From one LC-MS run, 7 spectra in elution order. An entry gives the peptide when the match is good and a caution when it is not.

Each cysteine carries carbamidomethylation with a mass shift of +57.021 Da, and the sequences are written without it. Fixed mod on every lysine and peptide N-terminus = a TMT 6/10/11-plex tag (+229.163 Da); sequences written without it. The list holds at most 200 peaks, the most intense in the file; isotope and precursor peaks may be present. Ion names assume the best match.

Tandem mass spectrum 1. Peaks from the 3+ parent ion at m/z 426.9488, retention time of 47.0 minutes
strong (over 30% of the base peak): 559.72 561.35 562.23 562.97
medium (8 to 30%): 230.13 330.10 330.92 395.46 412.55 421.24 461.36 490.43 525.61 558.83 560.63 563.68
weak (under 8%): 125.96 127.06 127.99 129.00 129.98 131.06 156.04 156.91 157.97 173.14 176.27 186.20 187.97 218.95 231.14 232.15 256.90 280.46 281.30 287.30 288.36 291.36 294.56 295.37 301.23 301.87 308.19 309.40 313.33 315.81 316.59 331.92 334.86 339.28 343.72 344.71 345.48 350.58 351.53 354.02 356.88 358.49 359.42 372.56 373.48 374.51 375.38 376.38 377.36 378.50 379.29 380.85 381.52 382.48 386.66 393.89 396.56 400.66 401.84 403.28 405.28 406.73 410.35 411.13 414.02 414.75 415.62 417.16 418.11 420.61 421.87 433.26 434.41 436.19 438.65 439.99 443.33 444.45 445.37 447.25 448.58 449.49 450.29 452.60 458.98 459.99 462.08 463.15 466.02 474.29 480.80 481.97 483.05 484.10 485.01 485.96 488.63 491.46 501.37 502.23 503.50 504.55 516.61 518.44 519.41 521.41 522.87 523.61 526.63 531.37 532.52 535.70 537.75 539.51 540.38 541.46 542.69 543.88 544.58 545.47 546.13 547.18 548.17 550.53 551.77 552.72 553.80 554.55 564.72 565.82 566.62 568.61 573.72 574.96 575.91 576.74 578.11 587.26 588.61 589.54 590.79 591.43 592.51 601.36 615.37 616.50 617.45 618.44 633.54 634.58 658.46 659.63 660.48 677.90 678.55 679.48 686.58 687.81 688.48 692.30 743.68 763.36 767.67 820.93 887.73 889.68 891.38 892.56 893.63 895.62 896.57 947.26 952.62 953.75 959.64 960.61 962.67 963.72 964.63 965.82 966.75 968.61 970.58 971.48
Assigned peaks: nothing assigned
Proposed peptide: no reliable match

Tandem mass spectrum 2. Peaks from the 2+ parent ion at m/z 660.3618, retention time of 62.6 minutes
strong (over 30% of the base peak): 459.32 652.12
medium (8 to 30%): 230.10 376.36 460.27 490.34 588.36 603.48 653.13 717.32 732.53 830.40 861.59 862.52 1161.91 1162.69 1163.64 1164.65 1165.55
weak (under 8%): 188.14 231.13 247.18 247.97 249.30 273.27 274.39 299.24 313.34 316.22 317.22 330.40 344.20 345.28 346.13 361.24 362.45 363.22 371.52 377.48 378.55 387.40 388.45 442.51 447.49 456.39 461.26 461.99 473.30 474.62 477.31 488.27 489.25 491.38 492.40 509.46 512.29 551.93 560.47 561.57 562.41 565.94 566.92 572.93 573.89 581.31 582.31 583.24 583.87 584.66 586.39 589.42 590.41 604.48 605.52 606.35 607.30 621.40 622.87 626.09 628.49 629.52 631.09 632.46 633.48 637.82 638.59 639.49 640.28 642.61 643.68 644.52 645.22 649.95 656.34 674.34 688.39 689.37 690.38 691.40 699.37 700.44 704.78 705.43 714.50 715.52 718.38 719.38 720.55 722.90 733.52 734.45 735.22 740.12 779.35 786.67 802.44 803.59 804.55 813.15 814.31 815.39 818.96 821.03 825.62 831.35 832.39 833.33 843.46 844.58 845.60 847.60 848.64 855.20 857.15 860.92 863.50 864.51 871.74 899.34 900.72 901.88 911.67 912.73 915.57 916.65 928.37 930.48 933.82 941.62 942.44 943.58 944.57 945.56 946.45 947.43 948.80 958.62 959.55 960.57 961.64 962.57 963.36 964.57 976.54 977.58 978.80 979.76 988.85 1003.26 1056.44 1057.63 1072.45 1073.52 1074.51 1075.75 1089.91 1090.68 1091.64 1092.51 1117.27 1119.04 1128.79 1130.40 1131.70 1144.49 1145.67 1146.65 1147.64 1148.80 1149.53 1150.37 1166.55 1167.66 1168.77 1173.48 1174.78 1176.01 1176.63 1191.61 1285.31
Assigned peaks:
- 344.20: b1
- 376.36: y1
- 377.48: y1+i
- 459.32: b2
- 460.27: b2+i
- 473.30: y2-NH3
- 490.34: y2
- 491.38: y2+i
- 588.36: b3
- 589.42: b3+i
- 603.48: y3
- 604.48: y3+i
- 689.37: a4
- 717.32: b4
- 718.38: b4+i
- 732.53: y4
- 733.52: y4+i
- 830.40: b5
- 831.35: b5+i
- 843.46: y5-H2O
- 861.59: y5
- 862.52: y5+i
- 944.57: b6
- 945.56: b6+i
- 958.62: y6-H2O
- 959.55: y6-H2O+i
- 976.54: y6
- 977.58: y6+i
Proposed peptide: NDEELNK (prob. 90%)
Residues whose order the peaks leave open: none

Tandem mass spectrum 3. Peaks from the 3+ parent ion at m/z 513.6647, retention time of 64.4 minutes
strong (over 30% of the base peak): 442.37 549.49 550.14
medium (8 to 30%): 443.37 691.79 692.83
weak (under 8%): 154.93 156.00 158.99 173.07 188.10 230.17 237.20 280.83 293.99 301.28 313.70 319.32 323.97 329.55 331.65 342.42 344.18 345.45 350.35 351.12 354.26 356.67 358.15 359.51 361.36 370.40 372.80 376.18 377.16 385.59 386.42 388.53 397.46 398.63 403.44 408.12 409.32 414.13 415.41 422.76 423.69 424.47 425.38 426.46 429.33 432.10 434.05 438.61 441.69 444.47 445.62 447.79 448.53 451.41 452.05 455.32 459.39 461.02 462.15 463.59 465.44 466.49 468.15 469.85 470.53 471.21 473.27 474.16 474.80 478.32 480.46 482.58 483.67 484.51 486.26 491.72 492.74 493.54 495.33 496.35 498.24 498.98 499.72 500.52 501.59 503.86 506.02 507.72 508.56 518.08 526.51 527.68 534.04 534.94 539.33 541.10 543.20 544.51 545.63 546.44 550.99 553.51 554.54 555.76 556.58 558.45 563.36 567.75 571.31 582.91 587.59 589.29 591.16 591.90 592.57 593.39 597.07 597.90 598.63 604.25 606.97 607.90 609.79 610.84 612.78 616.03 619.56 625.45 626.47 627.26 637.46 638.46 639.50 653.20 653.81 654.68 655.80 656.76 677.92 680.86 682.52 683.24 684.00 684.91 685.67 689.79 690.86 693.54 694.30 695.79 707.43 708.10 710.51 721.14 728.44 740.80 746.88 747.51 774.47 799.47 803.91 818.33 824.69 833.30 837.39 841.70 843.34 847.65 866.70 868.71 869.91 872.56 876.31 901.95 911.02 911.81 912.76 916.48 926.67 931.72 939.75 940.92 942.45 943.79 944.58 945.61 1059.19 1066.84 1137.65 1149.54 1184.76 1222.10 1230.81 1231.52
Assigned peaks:
- 442.37: b2
- 443.37: b2+i
- 451.41: y4^2
- 473.27: y2
- 474.16: y2+i
- 498.24: b5^2
- 534.04: b6^2
- 549.49: y6^2
Proposed peptide: PDPVKAPK (prob. 90%)
Residues whose order the peaks leave open: P1-D2, P3-V4, P7-K8

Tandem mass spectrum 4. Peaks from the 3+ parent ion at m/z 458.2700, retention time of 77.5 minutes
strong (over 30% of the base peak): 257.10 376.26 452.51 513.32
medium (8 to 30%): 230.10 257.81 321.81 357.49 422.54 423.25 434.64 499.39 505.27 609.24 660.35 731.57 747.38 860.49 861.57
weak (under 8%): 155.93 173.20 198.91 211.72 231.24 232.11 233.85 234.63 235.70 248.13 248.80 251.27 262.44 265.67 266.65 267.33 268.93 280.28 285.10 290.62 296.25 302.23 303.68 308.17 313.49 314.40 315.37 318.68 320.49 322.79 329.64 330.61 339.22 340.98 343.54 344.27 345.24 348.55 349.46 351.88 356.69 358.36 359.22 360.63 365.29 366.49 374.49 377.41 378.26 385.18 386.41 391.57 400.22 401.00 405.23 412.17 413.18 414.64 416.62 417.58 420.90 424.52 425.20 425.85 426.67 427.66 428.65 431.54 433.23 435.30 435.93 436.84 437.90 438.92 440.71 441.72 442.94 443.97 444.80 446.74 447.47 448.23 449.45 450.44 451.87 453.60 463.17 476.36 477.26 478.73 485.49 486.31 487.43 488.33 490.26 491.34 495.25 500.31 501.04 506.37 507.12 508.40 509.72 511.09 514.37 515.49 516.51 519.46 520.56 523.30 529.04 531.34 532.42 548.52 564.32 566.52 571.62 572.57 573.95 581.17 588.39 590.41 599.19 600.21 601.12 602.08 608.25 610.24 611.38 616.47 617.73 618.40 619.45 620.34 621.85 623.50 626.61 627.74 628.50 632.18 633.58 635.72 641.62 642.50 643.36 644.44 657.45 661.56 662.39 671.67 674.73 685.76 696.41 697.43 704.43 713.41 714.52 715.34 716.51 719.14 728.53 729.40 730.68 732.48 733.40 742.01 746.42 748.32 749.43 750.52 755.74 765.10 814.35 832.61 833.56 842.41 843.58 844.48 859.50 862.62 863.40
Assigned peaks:
- 257.10: y2^2
- 321.81: b4-H2O^2
- 357.49: y4^2
- 376.26: y1
- 377.41: y1+i
- 400.22: b2
- 452.51: prec-H2O^3
- 487.43: y6^2
- 499.39: b7^2
- 513.32: y2
- 514.37: y2+i
- 531.34: b3
- 532.42: b3+i
- 660.35: b4
- 713.41: y4
- 714.52: y4+i
- 729.40: b5-H2O
- 747.38: b5
- 748.32: b5+i
- 860.49: b6
- 861.57: b6+i
Proposed peptide: VAMESLHK (prob. 90%)
Species: Sparus aurata; Residues whose order the peaks leave open: V1-A2

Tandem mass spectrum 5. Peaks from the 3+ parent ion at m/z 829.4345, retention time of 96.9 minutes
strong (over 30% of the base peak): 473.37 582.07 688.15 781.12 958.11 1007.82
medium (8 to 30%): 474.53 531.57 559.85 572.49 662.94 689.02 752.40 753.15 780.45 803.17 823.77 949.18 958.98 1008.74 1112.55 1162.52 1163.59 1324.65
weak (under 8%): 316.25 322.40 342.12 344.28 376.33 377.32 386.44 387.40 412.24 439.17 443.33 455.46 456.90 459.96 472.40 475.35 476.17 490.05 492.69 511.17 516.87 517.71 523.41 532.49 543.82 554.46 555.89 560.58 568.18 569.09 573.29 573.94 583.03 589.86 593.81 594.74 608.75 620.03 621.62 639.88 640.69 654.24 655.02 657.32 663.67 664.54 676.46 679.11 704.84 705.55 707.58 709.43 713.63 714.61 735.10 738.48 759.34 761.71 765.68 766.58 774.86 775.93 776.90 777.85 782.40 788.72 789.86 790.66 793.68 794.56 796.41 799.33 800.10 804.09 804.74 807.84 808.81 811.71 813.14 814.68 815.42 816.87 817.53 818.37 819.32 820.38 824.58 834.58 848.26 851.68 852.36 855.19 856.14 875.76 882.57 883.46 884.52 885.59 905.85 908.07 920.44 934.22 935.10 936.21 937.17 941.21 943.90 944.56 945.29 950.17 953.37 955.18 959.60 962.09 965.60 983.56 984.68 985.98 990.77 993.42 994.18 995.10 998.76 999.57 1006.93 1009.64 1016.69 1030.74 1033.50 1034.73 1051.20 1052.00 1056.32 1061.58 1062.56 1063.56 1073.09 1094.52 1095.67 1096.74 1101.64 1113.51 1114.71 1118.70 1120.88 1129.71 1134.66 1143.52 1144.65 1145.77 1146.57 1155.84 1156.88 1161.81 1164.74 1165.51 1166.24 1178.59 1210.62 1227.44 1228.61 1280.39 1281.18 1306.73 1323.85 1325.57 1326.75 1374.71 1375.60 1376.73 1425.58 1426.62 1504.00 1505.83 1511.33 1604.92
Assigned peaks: nothing assigned
Proposed peptide: no reliable match

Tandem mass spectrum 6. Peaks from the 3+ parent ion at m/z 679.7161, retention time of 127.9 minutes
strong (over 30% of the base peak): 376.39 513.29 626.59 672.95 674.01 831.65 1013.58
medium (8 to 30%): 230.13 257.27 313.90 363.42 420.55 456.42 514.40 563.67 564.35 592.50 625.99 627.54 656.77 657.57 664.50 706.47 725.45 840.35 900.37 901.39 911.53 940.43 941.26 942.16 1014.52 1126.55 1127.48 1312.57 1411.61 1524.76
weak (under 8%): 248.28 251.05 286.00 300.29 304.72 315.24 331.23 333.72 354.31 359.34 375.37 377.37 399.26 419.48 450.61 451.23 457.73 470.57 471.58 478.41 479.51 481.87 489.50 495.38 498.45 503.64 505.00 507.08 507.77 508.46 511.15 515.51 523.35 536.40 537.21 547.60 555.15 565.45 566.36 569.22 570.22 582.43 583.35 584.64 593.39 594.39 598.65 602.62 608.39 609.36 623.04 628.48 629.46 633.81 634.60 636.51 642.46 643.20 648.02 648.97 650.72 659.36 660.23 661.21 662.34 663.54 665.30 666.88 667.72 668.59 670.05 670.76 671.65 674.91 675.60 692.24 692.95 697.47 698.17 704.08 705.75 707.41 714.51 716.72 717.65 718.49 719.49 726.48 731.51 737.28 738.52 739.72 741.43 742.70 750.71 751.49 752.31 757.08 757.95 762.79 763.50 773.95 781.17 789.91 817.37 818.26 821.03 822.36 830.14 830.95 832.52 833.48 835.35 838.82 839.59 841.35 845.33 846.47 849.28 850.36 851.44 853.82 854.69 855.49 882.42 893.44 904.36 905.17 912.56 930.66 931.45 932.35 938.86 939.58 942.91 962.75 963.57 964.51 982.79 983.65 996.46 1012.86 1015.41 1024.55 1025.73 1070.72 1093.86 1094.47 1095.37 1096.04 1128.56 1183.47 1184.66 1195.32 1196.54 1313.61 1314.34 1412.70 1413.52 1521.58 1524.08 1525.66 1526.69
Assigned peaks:
- 257.27: y2^2
- 313.90: y3^2
- 376.39: y1
- 377.37: y1+i
- 513.29: y2
- 514.40: y2+i
- 626.59: y3
- 627.54: y3+i
- 674.01: prec-H2O^3
- 706.47: b11^2
- 831.65: b13^2
- 840.35: y13^2
- 940.43: y6
- 941.26: y6+i
- 1411.61: b11
- 1412.70: b11+i
- 1524.76: b12
- 1525.66: b12+i
Proposed peptide: QHTLISSTGEQIHK (prob. 60%)

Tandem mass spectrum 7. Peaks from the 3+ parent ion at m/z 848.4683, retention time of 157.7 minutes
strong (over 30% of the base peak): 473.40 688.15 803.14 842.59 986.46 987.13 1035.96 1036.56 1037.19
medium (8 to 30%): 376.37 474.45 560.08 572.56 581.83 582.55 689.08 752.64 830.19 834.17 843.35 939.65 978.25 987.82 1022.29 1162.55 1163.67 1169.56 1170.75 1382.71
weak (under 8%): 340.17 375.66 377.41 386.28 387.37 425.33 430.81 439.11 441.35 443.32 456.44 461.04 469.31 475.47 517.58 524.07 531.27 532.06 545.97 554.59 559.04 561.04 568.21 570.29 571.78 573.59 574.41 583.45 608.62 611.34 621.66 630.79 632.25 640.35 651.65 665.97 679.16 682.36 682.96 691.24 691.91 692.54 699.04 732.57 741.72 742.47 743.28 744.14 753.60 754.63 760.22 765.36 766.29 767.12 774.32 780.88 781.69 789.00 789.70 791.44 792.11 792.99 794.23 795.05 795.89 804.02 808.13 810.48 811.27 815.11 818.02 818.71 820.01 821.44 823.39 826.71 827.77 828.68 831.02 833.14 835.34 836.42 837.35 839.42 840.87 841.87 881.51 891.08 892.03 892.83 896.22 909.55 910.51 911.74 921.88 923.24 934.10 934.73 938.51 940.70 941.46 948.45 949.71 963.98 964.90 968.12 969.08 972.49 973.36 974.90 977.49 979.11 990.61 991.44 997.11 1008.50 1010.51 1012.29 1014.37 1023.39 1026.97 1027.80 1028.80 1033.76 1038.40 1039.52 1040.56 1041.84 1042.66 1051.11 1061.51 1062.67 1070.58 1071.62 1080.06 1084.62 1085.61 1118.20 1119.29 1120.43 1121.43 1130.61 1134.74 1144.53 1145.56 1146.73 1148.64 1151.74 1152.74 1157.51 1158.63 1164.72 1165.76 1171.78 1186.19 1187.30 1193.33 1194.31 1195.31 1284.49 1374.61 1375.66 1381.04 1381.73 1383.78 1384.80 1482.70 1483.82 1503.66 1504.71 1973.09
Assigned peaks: nothing assigned
Proposed peptide: unidentified

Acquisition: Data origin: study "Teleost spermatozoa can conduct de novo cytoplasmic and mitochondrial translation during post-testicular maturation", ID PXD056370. The sample was prepared from Sparus aurata. Proteolysis: trypsin. Dissociation method: CID. Fragment masses are of low resolution, good to about 0.5 m/z.